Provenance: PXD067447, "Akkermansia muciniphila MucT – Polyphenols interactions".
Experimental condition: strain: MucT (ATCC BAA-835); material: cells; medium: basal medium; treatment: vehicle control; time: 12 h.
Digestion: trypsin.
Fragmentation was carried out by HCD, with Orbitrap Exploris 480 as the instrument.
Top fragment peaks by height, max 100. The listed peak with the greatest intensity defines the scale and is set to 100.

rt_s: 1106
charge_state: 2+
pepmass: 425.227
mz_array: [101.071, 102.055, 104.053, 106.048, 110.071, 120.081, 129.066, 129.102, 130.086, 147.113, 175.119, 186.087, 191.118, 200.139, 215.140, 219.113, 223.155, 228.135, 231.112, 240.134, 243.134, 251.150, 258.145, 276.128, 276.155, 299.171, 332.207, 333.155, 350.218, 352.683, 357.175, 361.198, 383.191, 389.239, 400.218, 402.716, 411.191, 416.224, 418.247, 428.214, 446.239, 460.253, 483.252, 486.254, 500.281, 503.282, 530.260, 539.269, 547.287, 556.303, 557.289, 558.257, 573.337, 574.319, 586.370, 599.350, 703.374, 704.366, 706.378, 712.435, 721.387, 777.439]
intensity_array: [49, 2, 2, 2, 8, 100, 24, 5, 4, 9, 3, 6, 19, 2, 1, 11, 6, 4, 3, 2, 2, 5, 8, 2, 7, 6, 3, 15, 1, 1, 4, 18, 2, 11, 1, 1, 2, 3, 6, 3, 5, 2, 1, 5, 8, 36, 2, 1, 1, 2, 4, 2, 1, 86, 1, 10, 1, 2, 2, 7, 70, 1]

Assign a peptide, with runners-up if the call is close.
GAFANLEK - very high

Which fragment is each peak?
m/z 120.081: imm(F)
m/z 574.319: y5
m/z 721.387: y6
m/z 101.071: a2
m/z 503.282: y4
m/z 129.066: b2
m/z 191.118: int(AF-CO)
m/z 361.198: y6 2+
m/z 333.155: int(FAN)
m/z 219.113: int(AF)
m/z 389.239: y3
m/z 147.113: y1
m/z 258.145: y2-H2O
m/z 276.155: y2
m/z 186.087: int(AN)
m/z 299.171: int(ANL)
m/z 486.254: y4-NH3
m/z 129.102: y1-H2O
m/z 446.239: int(FANL)
m/z 228.135: int(NL)
m/z 357.175: int(NLE)
m/z 557.289: y5-NH3
m/z 130.086: y1-NH3
m/z 416.224: precursor-H2O 2+
m/z 428.214: int(ANLE)
m/z 200.139: int(NL-CO)
m/z 243.134: int(LE)
m/z 556.303: y5-H2O
m/z 704.366: y6-NH3
m/z 102.055: imm(E)
m/z 703.374: y6-H2O
m/z 352.683: y6-NH3 2+
m/z 215.140: int(LE-CO)

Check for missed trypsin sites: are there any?
Zero missed sites.